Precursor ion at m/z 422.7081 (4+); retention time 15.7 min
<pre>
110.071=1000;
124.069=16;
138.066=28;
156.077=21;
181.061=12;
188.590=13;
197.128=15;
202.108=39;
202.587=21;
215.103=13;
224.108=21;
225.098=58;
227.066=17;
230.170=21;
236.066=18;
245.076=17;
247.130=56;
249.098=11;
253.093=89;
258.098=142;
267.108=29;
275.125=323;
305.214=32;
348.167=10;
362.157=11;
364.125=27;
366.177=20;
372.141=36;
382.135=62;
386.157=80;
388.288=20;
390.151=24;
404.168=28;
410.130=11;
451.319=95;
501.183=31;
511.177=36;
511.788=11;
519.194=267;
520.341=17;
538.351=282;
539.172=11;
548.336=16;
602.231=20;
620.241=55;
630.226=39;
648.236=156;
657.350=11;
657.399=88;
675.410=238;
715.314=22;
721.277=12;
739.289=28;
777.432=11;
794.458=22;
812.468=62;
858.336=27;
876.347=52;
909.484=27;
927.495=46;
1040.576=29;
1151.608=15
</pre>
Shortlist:
1) HHEDEIDHHSK[+304.2071] 0.99
Molecular formula: C65[13C]7H107N21[15N]2O24 | Calculated monoisotopic mass: 1686.8035 Da | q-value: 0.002
Explained peaks:
110.07	H immonium
138.07	b2++
202.59	b3++
225.10	int HS
227.07	int ED-H2O
245.08	int ED
247.13	a2+
249.10	int HE-H2O
253.09	int DH
267.11	int HE
275.13	b2+
305.21	whole tag
362.16	int HHS
364.13	int HED-H2O
366.18	int IDH
382.14	int HED
386.16	b3-H2O+
390.15	int DHH
404.17	b3+
451.32	y1+
501.18	b4-H2O+
511.18	int HEDE
511.79	y6-H2O++
519.19	b4+
520.34	y2-H2O+
538.35	y2+
620.24	a5+
630.23	b5-H2O+
648.24	b5+
657.40	y3-H2O+
675.41	y3+
794.46	y4-H2O+
812.47	y4+
858.34	b7-H2O+
876.35	b7+
909.48	y5-H2O+
927.50	y5+
1040.58	y6+
1151.61	y7-H2O+

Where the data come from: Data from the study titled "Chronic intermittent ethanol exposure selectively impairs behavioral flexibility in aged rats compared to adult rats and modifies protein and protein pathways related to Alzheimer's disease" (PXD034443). Sample from Rattus norvegicus. Proteins were subjected to digestion with trypsin. Acquisition was done on Q Exactive HF.